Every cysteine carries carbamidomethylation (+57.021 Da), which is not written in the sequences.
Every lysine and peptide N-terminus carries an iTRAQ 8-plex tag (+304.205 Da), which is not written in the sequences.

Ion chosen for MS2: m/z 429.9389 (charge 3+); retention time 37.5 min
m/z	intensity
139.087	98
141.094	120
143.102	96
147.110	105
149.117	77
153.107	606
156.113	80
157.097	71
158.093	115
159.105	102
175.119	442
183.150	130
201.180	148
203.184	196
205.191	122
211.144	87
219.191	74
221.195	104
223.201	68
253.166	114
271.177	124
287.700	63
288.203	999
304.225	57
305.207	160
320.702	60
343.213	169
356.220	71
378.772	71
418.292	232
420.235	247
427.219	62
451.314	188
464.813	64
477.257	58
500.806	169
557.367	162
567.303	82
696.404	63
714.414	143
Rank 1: LRPLTDLR, probability 95%
Modifications: only the fixed ones; Molecular formula: C50[13C]7H102N17[15N]O15; Explained intensity: 45%; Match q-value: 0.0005; Cleavage: one end was not made by the enzyme
Interpreted peaks: y_2+ (288.203); y_1+ (175.119); b_1+ (418.292); b_6++ (500.806); b_2-NH3+ (557.367); y_6+ (714.414); int. PL-CO (183.150); y_2-NH3+ (271.177); y_1-NH3+ (158.093); int. PL (211.144); b_2++ (287.700); y_6-H2O+ (696.404); int. PLTD (427.219)

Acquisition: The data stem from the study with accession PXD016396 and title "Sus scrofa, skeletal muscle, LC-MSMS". Organism: Sus scrofa domesticus. The sample: run type: fraction series; strain: Duroc x Landrace x Large White crossbred; material: longissimus dorsi skeletal muscle; multiplexed diets: control (1.31% lysine), lysine deficiency (0.83% lysine), lysine rescue, pooled reference; fraction: 12. Digestion protease: trypsin. Instrument = Orbitrap Fusion; fragmentation = HCD.